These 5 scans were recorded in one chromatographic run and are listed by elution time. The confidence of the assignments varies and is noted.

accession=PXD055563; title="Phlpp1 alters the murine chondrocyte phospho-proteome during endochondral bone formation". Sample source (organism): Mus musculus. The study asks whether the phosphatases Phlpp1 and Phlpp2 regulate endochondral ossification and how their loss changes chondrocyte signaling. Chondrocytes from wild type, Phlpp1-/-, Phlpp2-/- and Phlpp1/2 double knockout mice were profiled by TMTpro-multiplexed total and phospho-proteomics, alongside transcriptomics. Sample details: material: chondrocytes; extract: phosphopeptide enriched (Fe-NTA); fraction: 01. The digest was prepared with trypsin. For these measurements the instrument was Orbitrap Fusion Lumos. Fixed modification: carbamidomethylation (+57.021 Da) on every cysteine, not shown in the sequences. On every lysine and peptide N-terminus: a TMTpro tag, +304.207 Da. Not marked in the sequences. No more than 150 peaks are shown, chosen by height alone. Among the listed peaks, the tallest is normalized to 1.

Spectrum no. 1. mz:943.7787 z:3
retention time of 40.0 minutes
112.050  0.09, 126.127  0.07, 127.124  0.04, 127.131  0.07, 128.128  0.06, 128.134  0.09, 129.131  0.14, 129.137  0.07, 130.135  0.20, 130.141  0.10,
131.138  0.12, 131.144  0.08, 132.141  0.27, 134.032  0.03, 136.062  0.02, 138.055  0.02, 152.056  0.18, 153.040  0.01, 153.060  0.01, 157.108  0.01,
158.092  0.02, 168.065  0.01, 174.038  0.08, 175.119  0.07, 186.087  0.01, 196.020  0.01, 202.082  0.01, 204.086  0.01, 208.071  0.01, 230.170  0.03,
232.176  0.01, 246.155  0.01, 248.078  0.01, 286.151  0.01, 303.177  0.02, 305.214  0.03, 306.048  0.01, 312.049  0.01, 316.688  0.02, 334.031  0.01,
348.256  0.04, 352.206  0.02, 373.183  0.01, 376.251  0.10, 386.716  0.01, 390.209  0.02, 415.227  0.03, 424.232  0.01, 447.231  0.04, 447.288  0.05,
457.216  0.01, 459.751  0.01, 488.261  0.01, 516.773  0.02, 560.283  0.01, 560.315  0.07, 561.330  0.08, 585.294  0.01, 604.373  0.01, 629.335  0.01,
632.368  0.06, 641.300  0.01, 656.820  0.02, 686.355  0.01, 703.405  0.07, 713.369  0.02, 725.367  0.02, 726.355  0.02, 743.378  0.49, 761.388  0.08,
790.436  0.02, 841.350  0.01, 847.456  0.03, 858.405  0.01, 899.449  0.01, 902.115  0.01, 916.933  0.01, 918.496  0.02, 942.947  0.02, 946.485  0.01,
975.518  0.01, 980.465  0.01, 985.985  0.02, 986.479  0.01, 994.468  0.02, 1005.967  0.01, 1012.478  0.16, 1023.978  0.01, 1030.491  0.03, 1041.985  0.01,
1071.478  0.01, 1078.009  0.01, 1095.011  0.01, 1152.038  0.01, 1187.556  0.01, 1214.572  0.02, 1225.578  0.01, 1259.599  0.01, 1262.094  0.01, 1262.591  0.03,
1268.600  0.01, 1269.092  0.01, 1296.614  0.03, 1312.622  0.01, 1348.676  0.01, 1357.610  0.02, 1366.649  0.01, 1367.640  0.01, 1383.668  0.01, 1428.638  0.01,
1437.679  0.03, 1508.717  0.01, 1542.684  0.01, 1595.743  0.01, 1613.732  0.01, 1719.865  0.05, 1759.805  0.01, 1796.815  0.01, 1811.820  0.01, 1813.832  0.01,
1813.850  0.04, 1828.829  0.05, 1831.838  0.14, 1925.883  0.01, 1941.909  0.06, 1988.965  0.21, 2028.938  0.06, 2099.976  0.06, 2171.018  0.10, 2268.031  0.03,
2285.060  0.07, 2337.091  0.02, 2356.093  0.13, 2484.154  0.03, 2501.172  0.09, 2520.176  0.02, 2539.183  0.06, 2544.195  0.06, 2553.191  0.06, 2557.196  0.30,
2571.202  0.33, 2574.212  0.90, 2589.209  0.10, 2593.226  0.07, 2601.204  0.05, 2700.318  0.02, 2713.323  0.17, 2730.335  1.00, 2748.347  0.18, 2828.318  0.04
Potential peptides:
* AANAASGAGGSSAAAGSRPGDGGS(ph)LGSGAR, probability 95%
Intensity explained: 41%
Cleavages seen: 18 of 29
Taxon: Mus musculus
Ions assigned: 743.378 y9-H3PO4; 132.141 tag reporter; 1988.965 b21; 130.135 tag reporter; 1012.478 y12-H3PO4; 129.131 tag reporter; 2356.093 y29-H3PO4; 131.138 tag reporter; 376.251 b1; 2171.018 y27-H3PO4; 130.141 tag reporter; 128.134 tag reporter; 131.144 tag reporter; 561.330 b3; 703.405 b5; 127.131 tag reporter; 129.137 tag reporter; 175.119 y1; 2285.060 y28-H3PO4; 126.127 tag reporter; 560.315 y6; 632.368 b4; 128.128 tag reporter; 2099.976 y26-H3PO4; 1941.909 y24-H3PO4; 447.288 b2; 1719.865 b18; 127.124 tag reporter; 447.231 y5; 348.256 a1; 1813.850 y22-H3PO4; 305.214 tag ion; 847.456 b7; 790.436 b6; 918.496 b8; 303.177 y3; 390.209 y4; 985.985 b21-H2O++; 158.092 y1-NH3; 656.820 y15-H3PO4++; 604.373 a4; 975.518 b9; 1383.668 y16-H3PO4; 858.405 y10-H3PO4; 629.335 y7-H3PO4; 1348.676 b14; 986.479 b21-H2O++ iso1; 246.155 y2; 286.151 y3-NH3; 841.350 y9; 686.355 y8-H3PO4; 202.082 int GGS; 186.087 int GAG; 373.183 y4-NH3; 157.108 y1-H2O; 1312.622 y15-H3PO4

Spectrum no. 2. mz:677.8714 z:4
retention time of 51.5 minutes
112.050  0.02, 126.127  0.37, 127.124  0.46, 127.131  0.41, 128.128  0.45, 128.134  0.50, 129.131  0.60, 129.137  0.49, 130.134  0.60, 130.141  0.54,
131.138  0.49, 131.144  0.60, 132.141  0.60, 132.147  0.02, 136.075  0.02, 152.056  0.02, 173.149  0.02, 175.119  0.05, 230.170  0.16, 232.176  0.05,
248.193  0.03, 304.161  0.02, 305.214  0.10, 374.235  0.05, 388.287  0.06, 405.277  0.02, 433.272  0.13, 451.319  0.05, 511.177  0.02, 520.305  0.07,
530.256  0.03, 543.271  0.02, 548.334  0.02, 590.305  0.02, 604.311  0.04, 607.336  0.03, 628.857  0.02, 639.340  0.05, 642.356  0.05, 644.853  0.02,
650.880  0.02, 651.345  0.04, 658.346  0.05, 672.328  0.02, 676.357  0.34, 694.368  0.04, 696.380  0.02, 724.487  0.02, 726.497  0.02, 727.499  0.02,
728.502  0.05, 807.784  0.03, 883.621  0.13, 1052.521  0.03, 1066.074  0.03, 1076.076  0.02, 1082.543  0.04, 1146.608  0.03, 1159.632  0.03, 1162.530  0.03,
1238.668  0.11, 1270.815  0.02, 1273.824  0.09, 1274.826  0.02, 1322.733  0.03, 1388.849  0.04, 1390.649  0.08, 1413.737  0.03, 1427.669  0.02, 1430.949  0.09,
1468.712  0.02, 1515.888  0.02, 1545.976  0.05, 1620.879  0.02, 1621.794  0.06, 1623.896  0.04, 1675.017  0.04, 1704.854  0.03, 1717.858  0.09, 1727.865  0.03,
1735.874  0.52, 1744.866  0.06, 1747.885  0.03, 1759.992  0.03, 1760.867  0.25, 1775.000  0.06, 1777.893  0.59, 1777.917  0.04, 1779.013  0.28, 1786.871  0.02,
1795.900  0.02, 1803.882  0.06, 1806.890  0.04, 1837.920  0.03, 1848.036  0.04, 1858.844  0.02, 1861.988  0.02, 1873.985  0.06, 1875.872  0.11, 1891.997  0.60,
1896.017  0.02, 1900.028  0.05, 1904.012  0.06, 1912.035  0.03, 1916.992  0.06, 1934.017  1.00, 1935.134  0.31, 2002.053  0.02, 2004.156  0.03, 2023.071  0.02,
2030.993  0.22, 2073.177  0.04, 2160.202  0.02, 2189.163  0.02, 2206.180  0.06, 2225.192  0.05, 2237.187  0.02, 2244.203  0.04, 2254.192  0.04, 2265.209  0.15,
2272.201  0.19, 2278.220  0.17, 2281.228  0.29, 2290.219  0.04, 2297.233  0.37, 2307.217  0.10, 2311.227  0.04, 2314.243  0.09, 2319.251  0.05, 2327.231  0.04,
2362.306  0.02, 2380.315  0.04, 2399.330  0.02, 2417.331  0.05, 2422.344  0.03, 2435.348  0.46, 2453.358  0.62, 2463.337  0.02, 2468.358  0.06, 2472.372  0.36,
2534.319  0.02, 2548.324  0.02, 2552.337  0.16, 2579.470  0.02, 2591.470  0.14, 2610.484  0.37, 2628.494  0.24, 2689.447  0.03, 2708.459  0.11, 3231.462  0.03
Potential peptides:
* QSSS(ph)PYEDKDKK, probability 50%
* QSSSPY(ph)EDKDKK, probability 35%
Taxon: Mus musculus
Ions assigned for the leading candidate: 132.141 tag reporter; 130.134 tag reporter; 129.131 tag reporter; 131.144 tag reporter; 130.141 tag reporter; 128.134 tag reporter; 129.137 tag reporter; 131.138 tag reporter; 127.124 tag reporter; 128.128 tag reporter; 127.131 tag reporter; 126.127 tag reporter; 1935.134 y8; 883.621 y2; 433.272 b1; 2708.459 p; 305.214 tag ion; 1430.949 y4; 520.305 b2; 451.319 y1; 1545.976 y5; 1675.017 y6; 607.336 b3; 1727.865 b10-H3PO4; 2004.156 y9-H3PO4; 405.277 a1; 136.075 Imm-Y; 132.147 tag reporter; 2189.163 y10; 590.305 b3-NH3

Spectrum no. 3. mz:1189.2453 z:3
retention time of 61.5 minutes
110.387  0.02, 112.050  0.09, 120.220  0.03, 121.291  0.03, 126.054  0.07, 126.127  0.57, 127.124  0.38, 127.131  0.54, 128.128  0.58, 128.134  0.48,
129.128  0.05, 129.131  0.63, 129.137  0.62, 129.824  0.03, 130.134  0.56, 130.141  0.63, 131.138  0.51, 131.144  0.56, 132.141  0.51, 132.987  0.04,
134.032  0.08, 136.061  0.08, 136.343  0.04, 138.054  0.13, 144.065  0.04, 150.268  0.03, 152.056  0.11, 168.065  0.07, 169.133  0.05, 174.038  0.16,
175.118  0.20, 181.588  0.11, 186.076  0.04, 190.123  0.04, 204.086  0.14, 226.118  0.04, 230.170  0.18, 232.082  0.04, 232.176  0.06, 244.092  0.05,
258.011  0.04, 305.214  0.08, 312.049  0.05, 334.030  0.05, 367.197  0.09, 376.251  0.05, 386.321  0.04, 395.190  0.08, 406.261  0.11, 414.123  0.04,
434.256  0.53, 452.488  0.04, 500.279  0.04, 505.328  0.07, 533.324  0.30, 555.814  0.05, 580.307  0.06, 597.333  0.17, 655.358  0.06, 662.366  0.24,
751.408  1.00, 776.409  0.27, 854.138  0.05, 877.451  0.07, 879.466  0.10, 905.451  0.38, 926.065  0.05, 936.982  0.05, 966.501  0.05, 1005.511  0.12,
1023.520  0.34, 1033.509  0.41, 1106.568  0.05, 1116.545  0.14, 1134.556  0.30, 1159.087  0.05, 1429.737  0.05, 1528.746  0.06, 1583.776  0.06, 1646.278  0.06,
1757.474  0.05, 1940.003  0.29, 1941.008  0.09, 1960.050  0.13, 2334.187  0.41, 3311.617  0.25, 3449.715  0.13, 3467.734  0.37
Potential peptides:
* EVENEQTPVS(ph)EPEEEKGSQPGPPVER, probability 99%
Intensity explained: 78%
Cleavages seen: 15 of 25
Taxon: Mus musculus
Ions assigned: 751.408 y7; 130.141 tag reporter; 129.131 tag reporter; 129.137 tag reporter; 128.128 tag reporter; 126.127 tag reporter; 130.134 tag reporter; 131.144 tag reporter; 127.131 tag reporter; 434.256 b1; 131.138 tag reporter; 132.141 tag reporter; 128.134 tag reporter; 2334.187 y19-H3PO4; 1033.509 b6; 905.451 b5; 127.124 tag reporter; 1023.520 y10; 533.324 b2; 1134.556 b7; 1940.003 y15; 776.409 b4; 662.366 b3; 175.118 y1; 597.333 y5; 1116.545 b7-H2O; 1005.511 y10-H2O; 406.261 a1; 879.466 y8; 1941.008 y15 iso1; 305.214 tag ion; 877.451 a5; 505.328 a2; 580.307 y5-NH3; 1528.746 b11-H3PO4; 966.501 y9; 244.092 int EN; 129.128 tag reporter; 1106.568 a7; 500.279 y4; 226.118 int QP

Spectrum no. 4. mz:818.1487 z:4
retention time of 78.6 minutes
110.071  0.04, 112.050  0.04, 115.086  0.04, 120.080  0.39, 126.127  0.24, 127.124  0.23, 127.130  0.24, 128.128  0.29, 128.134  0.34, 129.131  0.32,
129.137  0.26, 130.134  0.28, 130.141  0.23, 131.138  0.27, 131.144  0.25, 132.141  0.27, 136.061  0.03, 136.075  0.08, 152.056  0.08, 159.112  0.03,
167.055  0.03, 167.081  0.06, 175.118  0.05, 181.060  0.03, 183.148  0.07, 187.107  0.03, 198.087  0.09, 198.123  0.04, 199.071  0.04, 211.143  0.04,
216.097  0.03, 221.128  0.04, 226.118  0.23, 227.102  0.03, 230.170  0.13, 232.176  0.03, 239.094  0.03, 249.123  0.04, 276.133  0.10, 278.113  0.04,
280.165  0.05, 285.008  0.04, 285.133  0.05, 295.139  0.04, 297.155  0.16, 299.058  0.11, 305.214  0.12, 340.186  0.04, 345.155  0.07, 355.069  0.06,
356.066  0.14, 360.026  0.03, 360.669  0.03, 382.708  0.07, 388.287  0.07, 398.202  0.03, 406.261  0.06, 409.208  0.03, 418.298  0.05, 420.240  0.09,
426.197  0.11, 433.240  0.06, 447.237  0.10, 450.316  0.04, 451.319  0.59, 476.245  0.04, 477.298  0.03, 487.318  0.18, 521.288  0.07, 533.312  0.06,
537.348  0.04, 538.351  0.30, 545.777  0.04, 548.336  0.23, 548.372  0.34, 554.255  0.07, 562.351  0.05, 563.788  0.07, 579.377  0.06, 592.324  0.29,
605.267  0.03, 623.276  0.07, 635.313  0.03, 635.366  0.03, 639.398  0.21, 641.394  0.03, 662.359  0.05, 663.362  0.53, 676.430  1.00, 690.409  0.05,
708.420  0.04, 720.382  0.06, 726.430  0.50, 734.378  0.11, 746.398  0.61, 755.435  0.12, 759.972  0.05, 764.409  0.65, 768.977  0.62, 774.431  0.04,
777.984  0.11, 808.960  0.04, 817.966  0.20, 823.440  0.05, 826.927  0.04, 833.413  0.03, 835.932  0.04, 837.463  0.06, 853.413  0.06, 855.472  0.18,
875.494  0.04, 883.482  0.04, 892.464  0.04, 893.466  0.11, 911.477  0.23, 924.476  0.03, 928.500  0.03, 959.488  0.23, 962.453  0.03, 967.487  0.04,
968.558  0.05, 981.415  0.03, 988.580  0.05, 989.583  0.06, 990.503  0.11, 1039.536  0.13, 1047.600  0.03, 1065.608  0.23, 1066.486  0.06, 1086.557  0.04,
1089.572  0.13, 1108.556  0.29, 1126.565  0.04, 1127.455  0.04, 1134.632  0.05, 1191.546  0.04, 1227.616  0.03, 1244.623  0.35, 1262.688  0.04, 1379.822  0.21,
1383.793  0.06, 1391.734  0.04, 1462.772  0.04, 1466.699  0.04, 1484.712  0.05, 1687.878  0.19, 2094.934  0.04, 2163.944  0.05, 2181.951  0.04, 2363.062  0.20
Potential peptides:
* DTAATFQSVDGSPQAEQS(ph)PLESTSK, probability 98%
Intensity explained: 58%
Cleavages seen: 16 of 24
Taxon: Mus musculus
Ions assigned: 764.409 b5; 746.398 b5-H2O; 451.319 y1; 663.362 b4; 726.430 y4; 120.080 Imm-F; 128.134 tag reporter; 129.131 tag reporter; 538.351 y2; 128.128 tag reporter; 592.324 b3; 1108.556 b8-H2O; 130.134 tag reporter; 132.141 tag reporter; 131.138 tag reporter; 129.137 tag reporter; 131.144 tag reporter; 127.130 tag reporter; 126.127 tag reporter; 226.118 int PQ; 127.124 tag reporter; 911.477 b6; 130.141 tag reporter; 1065.608 y7; 639.398 y3; 1687.878 y13-H3PO4; 855.472 y5; 297.155 int PQA; 1039.536 b7; 305.214 tag ion; 893.466 b6-H2O; 426.197 int PQAE; 276.133 int FQ; 198.087 int QS-H2O; 420.240 b1; 521.288 b2; 183.148 int PL-CO; 554.255 int PQAEQ; 837.463 y5-H2O; 533.312 y7++; 1484.712 b12; 1134.632 y8-H3PO4; 968.558 y6; 1126.565 b8; 198.123 int PQ-CO; 221.128 int TF-CO; 249.123 int TF; 708.420 y4-H2O; 211.143 int PL; 1466.699 b12-H2O; 340.186 int PLE; 1262.688 y9-H3PO4; 1391.734 y10-H3PO4; 1462.772 y11-H3PO4; 883.482 a6; 159.112 int SV-CO; 187.107 int SV; 1047.600 y7-H2O; 635.366 a4; 216.097 int QS

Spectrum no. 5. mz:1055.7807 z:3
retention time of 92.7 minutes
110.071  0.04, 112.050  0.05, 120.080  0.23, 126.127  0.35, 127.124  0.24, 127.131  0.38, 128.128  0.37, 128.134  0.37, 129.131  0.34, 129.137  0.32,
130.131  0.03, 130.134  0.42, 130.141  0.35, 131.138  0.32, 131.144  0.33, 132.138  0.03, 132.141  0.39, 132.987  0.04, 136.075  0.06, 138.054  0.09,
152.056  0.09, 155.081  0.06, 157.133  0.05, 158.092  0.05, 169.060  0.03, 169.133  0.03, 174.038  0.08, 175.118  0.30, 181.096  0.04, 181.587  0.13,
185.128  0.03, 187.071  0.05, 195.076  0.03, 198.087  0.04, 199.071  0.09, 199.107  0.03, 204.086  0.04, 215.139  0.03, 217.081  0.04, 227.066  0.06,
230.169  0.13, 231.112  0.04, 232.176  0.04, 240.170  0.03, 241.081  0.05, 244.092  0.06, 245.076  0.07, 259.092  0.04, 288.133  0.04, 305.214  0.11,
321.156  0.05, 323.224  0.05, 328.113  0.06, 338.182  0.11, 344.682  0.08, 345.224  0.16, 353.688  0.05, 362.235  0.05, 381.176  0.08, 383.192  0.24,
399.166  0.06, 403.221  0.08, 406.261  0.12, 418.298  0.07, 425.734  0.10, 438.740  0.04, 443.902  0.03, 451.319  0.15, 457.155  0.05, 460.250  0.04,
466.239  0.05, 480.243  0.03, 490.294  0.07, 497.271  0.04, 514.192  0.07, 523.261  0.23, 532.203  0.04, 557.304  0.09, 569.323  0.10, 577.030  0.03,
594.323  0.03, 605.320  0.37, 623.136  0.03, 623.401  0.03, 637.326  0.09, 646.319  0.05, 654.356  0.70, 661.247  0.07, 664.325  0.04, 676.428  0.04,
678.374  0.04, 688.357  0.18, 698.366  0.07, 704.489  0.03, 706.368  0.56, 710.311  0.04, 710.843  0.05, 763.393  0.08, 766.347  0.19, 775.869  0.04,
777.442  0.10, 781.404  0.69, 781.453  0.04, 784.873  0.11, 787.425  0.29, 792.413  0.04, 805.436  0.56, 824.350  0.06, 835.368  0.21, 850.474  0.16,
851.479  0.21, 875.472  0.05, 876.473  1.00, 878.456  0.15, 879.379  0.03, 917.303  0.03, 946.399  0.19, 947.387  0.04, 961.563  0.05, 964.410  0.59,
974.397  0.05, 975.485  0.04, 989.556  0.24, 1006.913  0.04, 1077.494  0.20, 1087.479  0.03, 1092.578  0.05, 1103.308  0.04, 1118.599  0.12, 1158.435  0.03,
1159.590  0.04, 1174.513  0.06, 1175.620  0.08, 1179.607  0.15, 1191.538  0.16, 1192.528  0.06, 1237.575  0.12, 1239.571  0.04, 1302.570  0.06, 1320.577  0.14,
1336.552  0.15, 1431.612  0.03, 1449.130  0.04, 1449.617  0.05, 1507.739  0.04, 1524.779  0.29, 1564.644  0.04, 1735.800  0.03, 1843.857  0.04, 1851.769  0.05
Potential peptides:
* GQDTVAIEGFT(ph)DEENIES(ph)GGEGQYR, probability 99%
Intensity explained: 60%
Cleavages seen: 14 of 24
Taxon: Mus musculus
Ions assigned: 876.473 b6; 964.410 y9-H3PO4; 706.368 b4; 805.436 b5; 130.134 tag reporter; 132.141 tag reporter; 127.131 tag reporter; 128.134 tag reporter; 128.128 tag reporter; 605.320 b3; 130.141 tag reporter; 126.127 tag reporter; 129.131 tag reporter; 131.144 tag reporter; 131.138 tag reporter; 129.137 tag reporter; 175.118 y1; 787.425 b5-H2O; 989.556 b7; 127.124 tag reporter; 523.261 y4; 120.080 Imm-F; 835.368 y8-H3PO4; 1077.494 y10-H3PO4; 766.347 y7; 688.357 b4-H2O; 1191.538 y11-H3PO4; 1320.577 y12-H3PO4; 1118.599 b8; 305.214 tag ion; 338.182 y2; 777.442 a5; 199.071 int DT-H2O; 1175.620 b9; 245.076 int DE; 490.294 b2; 136.075 Imm-Y; 227.066 int DE-H2O; 244.092 int QD; 158.092 y1-NH3; 187.071 int EG; 362.235 b1; 157.133 int AI-CO; 321.156 y2-NH3; 466.239 y3; 961.563 a7; 241.081 int EE-H2O; 259.092 int EE; 1564.644 y14-H3PO4; 217.081 int DT; 678.374 a4; 169.060 int EG-H2O; 1158.435 y10-NH3; 130.131 tag reporter; 185.128 int AI; 132.138 tag reporter